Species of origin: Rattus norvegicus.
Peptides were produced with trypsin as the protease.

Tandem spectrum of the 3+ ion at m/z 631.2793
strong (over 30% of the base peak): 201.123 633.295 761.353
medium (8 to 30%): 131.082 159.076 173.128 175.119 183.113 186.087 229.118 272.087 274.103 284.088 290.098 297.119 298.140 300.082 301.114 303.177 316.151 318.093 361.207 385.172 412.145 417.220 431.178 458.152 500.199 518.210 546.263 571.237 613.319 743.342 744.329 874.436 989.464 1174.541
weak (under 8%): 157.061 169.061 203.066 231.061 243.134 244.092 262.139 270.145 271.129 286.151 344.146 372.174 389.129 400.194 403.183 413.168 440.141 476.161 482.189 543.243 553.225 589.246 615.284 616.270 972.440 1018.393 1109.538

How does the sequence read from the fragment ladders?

The 3+ precursor at m/z 631.2793 corresponds to a neutral mass of 1890.816 Da.

Take water plus a proton (19.018) as the start and read the y series from the C-terminus:
y1 175.119: +156.101 = R
y2 303.177: +128.058 = Q
y3 417.220: +114.043 = N
y4 546.263: +129.043 = E
y5 633.295: +87.032 = S
y6 761.353: +128.058 = Q
y7 874.436: +113.083 = L/I
y8 989.464: +115.028 = D
y10 1174.541: +185.077 = perhaps A + N, or G + Q (order unknown)
Delta (MH+ - last y): 717.28 = a gap (residues unknown)

b fragments, read from the N-terminus, starting with one proton (1.007):
b2 159.076: +158.069 = perhaps A + S, or G + T (order unknown)
b3 274.103: +115.027 = D
b4 389.129: +115.026 = D
b5 476.161: +87.032 = S
b6 589.246: +113.085 = L/I
b? 1018.393: +429.147 = a gap (residues unknown)

Between the cleavages of b 589.246 and y 1174.541, by the precursor mass: 129.04 = E

Combined: [gap 158.069]DDSLE[gap 185.077]DLQSENQR. These steps give only the mass of each gap. L stands for leucine or isoleucine, which have the same mass.

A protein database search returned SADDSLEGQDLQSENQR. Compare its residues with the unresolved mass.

158.069: SA, 158.069 by calculation
185.077: GQ, 185.080 by calculation
Whole peptide: calculated 1890.819 Da, measured 1890.816.

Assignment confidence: confident
Annotation: 131.082 [a2+] | 159.076 [b2+] | 173.128 [int. SL-CO] | 175.119 [y1+] | 183.113 [int. SL-H2O] | 186.087 [int. GQ] | 201.123 [int. SL] | 203.066 [int. DS] | 229.118 [int. DL] | 231.061 [int. DD] | 243.134 [int. LE] | 244.092 [int. QD] | 274.103 [b3+] | 286.151 [y2-NH3+] | 298.140 [int. DSL-H2O] | 300.082 [int. DDS-H2O] | 301.114 [int. GQD] | 303.177 [y2+] | 316.151 [int. DSL] | 318.093 [int. DDS] | 372.174 [y6-H2O++] | 389.129 [b4+] | 400.194 [y3-NH3+] | 417.220 [y3+] | 431.178 [int. DDSL] | 458.152 [b5-H2O+] | 476.161 [b5+] | 546.263 [y4+] | 571.237 [b6-H2O+] | 589.246 [b6+] | 615.284 [y5-H2O+] | 616.270 [y5-NH3+] | 633.295 [y5+] | 743.342 [y6-H2O+] | 744.329 [y6-NH3+] | 761.353 [y6+] | 874.436 [y7+] | 972.440 [y8-NH3+] | 989.464 [y8+] | 1018.393 [b10+] | 1174.541 [y10+]